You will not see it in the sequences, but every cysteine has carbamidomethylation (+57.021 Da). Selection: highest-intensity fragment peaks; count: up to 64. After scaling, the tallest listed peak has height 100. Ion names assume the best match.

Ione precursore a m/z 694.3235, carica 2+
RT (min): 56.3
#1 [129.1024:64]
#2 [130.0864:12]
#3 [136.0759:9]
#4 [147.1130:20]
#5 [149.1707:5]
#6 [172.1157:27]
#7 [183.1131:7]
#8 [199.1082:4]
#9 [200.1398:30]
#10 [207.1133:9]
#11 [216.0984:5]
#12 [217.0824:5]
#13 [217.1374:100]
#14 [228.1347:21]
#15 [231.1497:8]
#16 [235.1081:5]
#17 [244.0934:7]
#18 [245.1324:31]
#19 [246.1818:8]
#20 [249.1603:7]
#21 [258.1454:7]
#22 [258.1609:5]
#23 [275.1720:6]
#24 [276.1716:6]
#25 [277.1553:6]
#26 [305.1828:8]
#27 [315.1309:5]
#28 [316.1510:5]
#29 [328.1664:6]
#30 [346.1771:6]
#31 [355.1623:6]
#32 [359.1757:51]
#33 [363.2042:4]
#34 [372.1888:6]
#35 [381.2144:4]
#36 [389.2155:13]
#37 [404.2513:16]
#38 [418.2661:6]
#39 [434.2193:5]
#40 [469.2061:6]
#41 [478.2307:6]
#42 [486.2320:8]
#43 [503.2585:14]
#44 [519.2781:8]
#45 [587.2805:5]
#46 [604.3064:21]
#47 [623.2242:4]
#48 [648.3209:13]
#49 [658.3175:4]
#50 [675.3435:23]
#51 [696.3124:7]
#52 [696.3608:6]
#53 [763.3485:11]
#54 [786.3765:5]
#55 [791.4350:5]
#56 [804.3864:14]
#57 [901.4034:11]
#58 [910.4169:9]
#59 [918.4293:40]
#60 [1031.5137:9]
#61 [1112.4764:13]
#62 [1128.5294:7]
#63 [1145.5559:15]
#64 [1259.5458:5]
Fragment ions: 147.1130: y1 +K | 246.1818: y2 +V | 404.2513: y4 +GT | 519.2781: y5 +D | 648.3209: y6 +E | 763.3485: y7 +N[Deamidated] | 910.4169: y8 +F | 1112.4764: y10 +SD | 1259.5458: y11 +F | 276.1716: b2 +KF | 363.2042: b3 +S | 478.2307: b4 +D | 129.1024: y1-H2O | 130.0864: y1-NH3 | 316.1510: y6-NH3++ | 258.1609: b2-H2O | 346.1771: b3-NH3
Hits:
1. KFSDFN[Deamidated]EDGTVK, probability 0.99
Calculated monoisotopic mass: 1386.6303 Da | Intensity explained: 25% | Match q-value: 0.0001 | Protein match: Beta-eliminating lyase (tnaA, D5RF17) | Stretches of unproven order: G9-T10

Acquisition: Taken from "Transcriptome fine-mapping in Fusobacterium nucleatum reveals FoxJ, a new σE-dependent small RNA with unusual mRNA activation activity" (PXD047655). Taxon: Fusobacterium nucleatum subsp. nucleatum ATCC 23726. The sample: strain: ATCC 23726; material: cells; genome: NZ_CP028109.1. Protease for the digest: trypsin. The peptide ions were fragmented by HCD; the mass spectrometer was Orbitrap Fusion.